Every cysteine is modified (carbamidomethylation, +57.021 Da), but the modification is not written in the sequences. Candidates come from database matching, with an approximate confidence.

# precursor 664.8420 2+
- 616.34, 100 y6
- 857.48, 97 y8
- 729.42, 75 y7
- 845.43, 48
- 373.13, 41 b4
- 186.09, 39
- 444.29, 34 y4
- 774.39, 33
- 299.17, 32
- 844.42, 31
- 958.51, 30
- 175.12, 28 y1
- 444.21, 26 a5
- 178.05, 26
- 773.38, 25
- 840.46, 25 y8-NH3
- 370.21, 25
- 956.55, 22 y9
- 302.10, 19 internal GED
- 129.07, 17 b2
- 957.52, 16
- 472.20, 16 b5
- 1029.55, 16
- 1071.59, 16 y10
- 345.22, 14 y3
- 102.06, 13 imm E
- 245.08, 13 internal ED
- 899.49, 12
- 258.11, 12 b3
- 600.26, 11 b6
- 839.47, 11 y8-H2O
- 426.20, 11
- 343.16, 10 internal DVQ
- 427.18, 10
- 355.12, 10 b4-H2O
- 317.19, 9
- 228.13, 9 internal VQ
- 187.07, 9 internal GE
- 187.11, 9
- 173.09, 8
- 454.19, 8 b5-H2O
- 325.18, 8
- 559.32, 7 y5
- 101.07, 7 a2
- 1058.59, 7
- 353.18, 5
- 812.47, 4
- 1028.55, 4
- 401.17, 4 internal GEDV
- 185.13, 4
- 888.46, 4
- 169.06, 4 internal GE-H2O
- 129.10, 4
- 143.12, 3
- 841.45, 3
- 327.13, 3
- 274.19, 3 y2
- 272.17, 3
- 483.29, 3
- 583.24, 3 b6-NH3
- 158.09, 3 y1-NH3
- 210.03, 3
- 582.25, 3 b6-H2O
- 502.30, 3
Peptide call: AGEDVQIGDVAVR
Certainty: 99%
Close rivals: nothing close
Modifications: none
Elemental formula: C55H93N17O21
Monoisotopic mass: 1327.6732 Da
Share of listed intensity explained: 60%
Backbone bonds with an ion: 11 of 12
From protein: Molybdopterin molybdenumtransferase (RAM_42680, A0A9R0P629)
Residues: 154-166
Species: Amycolatopsis mediterranei
Neutral mass: 1327.669 Da
Further peaks fit a co-eluting peptide: ANLAIAGGNLDAAR, 2+, precursor 663.86. Ions: 186.09 (b2), 299.17 (b3), 317.19 (y3), 370.21 (b4), 483.29 (b5), 773.38 (y8), 844.42 (y9), 1028.55 (y11)

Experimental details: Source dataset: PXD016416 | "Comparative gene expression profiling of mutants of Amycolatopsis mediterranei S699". This sample is of Amycolatopsis mediterranei S699 origin. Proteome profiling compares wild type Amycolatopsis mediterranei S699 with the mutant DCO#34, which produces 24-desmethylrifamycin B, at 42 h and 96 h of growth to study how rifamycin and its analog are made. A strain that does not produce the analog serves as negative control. Conditions of this sample: material: cells. Enzymatic digestion was performed using trypsin. The experiment used Q Exactive as its mass spectrometer.